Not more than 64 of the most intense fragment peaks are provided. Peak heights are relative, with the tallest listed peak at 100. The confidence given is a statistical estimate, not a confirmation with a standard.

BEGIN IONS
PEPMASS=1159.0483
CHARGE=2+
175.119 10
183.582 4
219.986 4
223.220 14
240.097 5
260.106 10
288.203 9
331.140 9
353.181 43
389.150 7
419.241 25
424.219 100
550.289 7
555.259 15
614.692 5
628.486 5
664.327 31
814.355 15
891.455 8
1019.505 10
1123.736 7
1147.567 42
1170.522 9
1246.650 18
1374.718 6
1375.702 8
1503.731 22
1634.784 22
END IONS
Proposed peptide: [Gln->pyro-Glu]-QQIAMQMEQVQQQVNMMLR
Confidence: 0.99
Could also be: none close
Modified residues: cyclisation to pyroglutamate on the N-terminus | Molecular formula: C95H161N29O30S4 | Share of listed intensity explained: 90% | Bonds covered: 16 of 18 | Protein match: Prefoldin subunit alpha (pfdA, A0A060HV45) | Precursor neutral mass: 2316.082 Da
Annotated peaks: 424.219 = b(4) | 353.181 = b(3) | 1147.567 = y(9) | 664.327 = y(5) | 419.241 = y(3) | 1503.731 = y(12) | 1634.784 = y(13) | 1246.650 = y(10) | 814.355 = b(7) | 555.259 = b(5) | 1019.505 = y(8) | 175.119 = y(1) | 260.106 = internal MQ | 288.203 = y(2) | 331.140 = internal AMQ | 1170.522 = b(10) | 891.455 = y(7) | 389.150 = internal QME | 550.289 = y(4) | 1374.718 = y(11) | 240.097 = b(2)

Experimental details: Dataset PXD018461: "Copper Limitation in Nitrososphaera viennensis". The sample was prepared from Nitrososphaera viennensis EN76. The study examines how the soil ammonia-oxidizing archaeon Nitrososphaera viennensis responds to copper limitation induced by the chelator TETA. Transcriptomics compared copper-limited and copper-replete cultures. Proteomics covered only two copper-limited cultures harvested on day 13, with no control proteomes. Conditions of this sample: strain: EN76; material: cells; treatment: copper limitation (TETA chelator); time: 13 days; extract: TRIzol protein extract. Protein cleavage by trypsin. Tandem mass spectra were obtained on Q Exactive Plus. Multiply charged fragments may be listed at their singly charged m/z, since the data were charge-deconvoluted.